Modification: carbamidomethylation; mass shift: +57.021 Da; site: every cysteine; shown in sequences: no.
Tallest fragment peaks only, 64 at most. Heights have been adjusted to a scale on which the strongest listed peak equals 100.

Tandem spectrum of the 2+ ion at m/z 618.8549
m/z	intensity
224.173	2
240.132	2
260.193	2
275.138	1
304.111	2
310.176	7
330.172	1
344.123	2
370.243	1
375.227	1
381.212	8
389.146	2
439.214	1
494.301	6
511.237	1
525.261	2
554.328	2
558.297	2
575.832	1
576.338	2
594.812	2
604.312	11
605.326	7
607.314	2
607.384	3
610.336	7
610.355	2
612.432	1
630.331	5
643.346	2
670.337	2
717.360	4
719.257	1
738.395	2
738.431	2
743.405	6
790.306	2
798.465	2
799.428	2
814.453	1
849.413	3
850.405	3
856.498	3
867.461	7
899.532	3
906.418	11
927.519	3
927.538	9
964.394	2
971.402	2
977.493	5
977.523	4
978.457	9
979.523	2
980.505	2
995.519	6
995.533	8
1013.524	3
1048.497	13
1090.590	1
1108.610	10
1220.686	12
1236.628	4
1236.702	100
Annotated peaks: 310.176 y2 | 381.212 y3 | 494.301 y4 | 607.384 y5 | 738.431 y6 | 867.461 y7 | 995.519 y8 | 1108.610 y9 | 370.243 b3 | 630.331 b5 | 743.405 b6 | 856.498 b7 | 927.538 b8 | 1090.590 b9 | 977.523 y8-H2O | 224.173 b2-H2O | 610.336 precursor-NH3++ | 1236.702 precursor
Candidates, best first:
- KLQEMLLAYK (0.99)
Modified residues: none; Chemical formula: C57H97N13O15S; Precursor error: +0.4 ppm; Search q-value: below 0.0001; From protein: Multimodular transpeptidase-transglycosylase PbpC (pbpC, A0A0H3CES2); Stretches of unproven order: none

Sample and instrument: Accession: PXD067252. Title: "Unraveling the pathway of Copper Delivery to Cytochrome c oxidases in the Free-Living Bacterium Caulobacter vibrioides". The sample was sourced from Caulobacter vibrioides NA1000. Sample conditions: strain: NA1000; material: whole cells. Proteolytic enzyme: trypsin. The instrument used was timsTOF Pro.